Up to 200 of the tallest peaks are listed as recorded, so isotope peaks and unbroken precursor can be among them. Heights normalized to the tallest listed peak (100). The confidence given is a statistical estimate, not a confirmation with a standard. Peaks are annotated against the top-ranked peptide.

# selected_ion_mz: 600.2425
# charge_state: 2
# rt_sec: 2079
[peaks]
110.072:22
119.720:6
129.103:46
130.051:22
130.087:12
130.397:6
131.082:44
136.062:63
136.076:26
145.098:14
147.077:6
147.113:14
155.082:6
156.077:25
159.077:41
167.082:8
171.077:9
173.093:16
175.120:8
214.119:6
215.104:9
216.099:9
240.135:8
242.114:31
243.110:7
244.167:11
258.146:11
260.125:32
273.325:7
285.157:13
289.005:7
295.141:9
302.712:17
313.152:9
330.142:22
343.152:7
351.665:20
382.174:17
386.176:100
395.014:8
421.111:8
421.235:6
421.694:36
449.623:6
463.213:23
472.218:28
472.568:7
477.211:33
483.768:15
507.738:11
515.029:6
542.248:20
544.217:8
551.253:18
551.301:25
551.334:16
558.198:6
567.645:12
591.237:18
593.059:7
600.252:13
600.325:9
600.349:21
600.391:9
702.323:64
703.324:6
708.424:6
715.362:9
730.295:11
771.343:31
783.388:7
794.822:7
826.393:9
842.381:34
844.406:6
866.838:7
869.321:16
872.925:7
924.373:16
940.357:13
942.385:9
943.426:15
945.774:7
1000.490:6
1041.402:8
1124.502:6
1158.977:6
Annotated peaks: y1 +H 156.077; y2 +S 243.110; y3 +S 330.142; y4 +F 477.211; y6 +PQ 702.323; y6^2 351.665; y7 +S(ph) 869.321; y8 +A 940.357; y9 +T 1041.402; b2 +SA 159.077; b3 +T 260.125; y6-17^2 343.152; y7-98 771.343; y7-98^2 386.176; y8-98 842.381; y8-98^2 421.694; y9-98 943.426; y9-98^2 472.218; y10-98^2 507.738; b3-18 242.114; b4-18 313.152; a2 131.082; p-98^2 551.253; p-18^2 591.237; int. AT-28 145.098; int. AT-18 155.082; int. AT 173.093; imm(H) 110.072; y6 iso1 703.324
Proposed peptide: SATAS(ph)PQFSSH
Estimated probability: 99%
PTMs: phosphorylation on S5
Elemental formula: C47H71N14O21P
Monoisotopic mass: 1198.4656 Da
From protein: Sorbin and SH3 domain-containing protein 1 (SORBS1, Q9BX66)
Location: 949-959
Termini: one end was not made by the enzyme
Residues whose order the peaks leave open: S1-A2, P6-Q7

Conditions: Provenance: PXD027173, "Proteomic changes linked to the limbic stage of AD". Species: Homo sapiens. Sample conditions: material: brain tissue, perirhinal cortex; clinical group: Alzheimer's disease (Braak stage III-IV); extract: Fe(III)-IMAC phosphopeptide enrichment. Digestion: trypsin. Fragment spectra were generated by HCD and measured on Q Exactive HF.